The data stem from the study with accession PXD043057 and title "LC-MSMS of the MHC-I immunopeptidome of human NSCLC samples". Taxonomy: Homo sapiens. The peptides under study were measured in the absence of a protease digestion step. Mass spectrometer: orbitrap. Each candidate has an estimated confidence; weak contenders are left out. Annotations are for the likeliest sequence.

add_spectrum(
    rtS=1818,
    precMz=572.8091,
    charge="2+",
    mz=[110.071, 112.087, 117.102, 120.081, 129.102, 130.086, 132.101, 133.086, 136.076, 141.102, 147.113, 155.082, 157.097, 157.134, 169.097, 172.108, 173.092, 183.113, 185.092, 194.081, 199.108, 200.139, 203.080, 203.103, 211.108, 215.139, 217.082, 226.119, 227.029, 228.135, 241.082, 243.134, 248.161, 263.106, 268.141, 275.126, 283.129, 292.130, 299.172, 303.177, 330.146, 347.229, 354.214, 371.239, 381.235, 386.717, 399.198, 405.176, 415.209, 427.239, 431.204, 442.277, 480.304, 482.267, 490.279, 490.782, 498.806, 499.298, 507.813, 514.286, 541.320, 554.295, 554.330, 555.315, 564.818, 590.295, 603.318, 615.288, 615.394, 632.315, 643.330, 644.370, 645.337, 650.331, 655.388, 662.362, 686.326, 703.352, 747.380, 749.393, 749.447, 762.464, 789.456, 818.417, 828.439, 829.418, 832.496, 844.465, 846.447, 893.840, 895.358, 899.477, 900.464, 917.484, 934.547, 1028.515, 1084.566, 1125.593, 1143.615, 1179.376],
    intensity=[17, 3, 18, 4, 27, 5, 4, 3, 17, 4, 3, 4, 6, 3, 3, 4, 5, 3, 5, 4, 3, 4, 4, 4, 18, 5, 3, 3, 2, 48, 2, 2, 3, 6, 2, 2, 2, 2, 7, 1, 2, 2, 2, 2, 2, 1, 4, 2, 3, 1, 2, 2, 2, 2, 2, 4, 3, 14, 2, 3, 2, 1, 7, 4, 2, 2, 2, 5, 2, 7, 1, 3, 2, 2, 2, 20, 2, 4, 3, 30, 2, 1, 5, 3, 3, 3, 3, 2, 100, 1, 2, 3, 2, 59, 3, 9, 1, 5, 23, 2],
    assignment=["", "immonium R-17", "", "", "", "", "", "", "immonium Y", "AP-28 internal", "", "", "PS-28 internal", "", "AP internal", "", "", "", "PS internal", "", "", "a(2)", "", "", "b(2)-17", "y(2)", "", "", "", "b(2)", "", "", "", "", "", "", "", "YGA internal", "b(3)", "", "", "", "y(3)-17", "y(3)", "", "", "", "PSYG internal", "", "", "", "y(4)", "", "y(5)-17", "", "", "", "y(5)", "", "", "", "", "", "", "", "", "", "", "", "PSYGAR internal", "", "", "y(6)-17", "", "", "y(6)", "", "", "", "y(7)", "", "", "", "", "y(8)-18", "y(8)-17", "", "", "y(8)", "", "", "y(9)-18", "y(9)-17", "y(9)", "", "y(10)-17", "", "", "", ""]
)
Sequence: VQAPSYGARPV
Estimated probability: 0.99
Calculated monoisotopic mass: 1143.6037 Da | Precursor error: -0.0 ppm | Intensity explained: 58% | Bond coverage: 8 of 10 | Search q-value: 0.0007 | Taxon: Homo sapiens | Residues whose order the peaks leave open: V1-Q2, P10-V11